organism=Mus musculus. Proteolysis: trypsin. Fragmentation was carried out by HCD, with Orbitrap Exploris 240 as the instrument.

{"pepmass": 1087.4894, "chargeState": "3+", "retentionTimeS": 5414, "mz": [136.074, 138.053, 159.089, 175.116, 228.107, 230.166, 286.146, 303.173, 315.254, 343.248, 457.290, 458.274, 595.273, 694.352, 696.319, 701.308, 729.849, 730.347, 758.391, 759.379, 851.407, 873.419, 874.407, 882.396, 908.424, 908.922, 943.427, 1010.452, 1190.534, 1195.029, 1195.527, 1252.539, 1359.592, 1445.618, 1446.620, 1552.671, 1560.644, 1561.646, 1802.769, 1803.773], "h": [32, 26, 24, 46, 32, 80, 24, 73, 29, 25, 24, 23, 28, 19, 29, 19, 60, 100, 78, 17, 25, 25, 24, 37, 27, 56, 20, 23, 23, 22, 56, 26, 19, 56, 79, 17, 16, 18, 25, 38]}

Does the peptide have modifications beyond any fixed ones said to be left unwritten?
Yes, the peptide has a TMT 6/10/11-plex tag on the N-terminus.

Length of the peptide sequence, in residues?
A total of 24 residues.

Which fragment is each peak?
136.07: imm. Y, 159.09: imm. W, 175.12: y1, 230.17: cleaved tag, 286.15: y2-NH3, 303.17: y2, 315.25: a1, 343.25: b1, 457.29: b2, 595.27: y4, 696.32: y5, 729.85: b10++, 730.35: b10++ 13C, 758.39: b4, 873.42: b5, 882.40: y6, 908.42: b13++, 908.92: b13++ 13C, 943.43: b14-NH3++, 1010.45: y7, 1195.53: y9, 1445.62: y11, 1446.62: y11 13C, 1560.64: y12, 1561.65: y12 13C, 1802.77: y14, 1803.77: y14 13C

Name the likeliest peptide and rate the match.
[TMT6plex]-LNWDDRTVNDLEDSYGQQWTYEQR, 0.99

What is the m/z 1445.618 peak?
Ion: y11. m/z: 1445.618. Corresponds to the last 11 residues (SYGQQWTYEQR), charge 1+.